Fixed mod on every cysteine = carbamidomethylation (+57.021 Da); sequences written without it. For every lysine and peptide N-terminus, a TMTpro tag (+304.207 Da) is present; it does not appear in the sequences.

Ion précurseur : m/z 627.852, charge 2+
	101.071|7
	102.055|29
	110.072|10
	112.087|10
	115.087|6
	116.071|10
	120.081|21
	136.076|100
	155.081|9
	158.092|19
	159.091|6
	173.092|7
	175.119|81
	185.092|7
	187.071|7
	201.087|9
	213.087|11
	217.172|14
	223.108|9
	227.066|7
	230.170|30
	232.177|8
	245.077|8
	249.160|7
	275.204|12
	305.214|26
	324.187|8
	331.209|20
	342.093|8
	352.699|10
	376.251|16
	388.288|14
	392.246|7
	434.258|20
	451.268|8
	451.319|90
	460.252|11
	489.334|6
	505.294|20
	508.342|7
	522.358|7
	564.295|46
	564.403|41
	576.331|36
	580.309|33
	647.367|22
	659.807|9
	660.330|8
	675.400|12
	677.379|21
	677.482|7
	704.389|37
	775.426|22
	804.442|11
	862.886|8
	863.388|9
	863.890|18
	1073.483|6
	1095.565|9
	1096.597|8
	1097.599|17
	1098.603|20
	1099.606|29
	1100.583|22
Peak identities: 102.055: imm E, 112.087: imm R-17, 136.076: imm Y, 158.092: y1-17, 175.119: y1, 305.214: tag ion, 376.251: b1, 451.268: y3, 489.334: b2, 580.309: y4, 675.400: b4, 804.442: b5
First choice: AIADEYLR
Chance of being right: 0.98
Other possibilities: none close
PTMs: only the fixed ones
Chemical formula: C50[13C]7H92N12[15N]2O17
Calculated monoisotopic mass: 1253.6940 Da
Share of listed intensity explained: 30%
Measured neutral mass: 1253.689 Da
Order not fixed by the main ion series: A3-D4, Y6-L7
Looks chimeric with: EAAAGAEDDALLK, charge 3, m/z 628.02; its peaks: 451.319: y1, 505.294: b2, 564.403: y2, 576.331: b3, 647.367: b4, 704.389: b5, 775.426: b6

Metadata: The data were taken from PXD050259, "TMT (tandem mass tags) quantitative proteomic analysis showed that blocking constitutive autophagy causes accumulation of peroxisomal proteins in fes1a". Taxon: Arabidopsis thaliana. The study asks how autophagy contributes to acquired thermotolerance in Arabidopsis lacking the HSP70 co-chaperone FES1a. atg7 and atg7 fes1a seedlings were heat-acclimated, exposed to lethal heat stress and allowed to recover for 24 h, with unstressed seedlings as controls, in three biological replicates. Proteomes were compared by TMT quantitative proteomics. Conditions of this sample: material: seedlings; medium: MS solid medium. The protease used was trypsin. Instrument: Q Exactive HF (fragmentation by HCD).